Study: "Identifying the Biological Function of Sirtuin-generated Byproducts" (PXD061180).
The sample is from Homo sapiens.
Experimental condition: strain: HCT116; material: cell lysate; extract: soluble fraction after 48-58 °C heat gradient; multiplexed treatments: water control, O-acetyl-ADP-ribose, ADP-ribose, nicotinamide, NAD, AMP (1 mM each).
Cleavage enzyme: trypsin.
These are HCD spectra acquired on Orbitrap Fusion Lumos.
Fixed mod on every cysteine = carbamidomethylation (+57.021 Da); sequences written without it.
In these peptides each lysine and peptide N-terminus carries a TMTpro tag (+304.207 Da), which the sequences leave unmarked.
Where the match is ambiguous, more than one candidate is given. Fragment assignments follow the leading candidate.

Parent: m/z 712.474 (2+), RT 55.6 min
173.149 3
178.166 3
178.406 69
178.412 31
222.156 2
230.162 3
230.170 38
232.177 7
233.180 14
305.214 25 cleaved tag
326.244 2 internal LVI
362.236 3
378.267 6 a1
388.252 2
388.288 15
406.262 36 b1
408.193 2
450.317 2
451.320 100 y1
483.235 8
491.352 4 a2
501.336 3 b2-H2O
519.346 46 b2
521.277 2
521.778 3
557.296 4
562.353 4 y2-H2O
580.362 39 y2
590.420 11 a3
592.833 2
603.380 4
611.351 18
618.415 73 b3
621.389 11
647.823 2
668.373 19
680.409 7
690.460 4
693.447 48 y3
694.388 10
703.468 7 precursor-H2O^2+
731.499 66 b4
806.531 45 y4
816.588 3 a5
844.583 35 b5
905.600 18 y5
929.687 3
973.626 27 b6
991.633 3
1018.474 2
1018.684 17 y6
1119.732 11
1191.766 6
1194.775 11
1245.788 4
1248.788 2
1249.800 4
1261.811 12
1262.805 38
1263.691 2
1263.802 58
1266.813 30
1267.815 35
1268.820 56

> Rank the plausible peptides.
TLVIIEK, 99%

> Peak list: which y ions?
y1, y2, y3, y4, y5 and y6.

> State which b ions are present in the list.
b1, b2, b3, b4, b5 and b6.

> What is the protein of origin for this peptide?
Protein PAT1 homolog 1 (PATL1, Q86TB9), residues 522 to 528.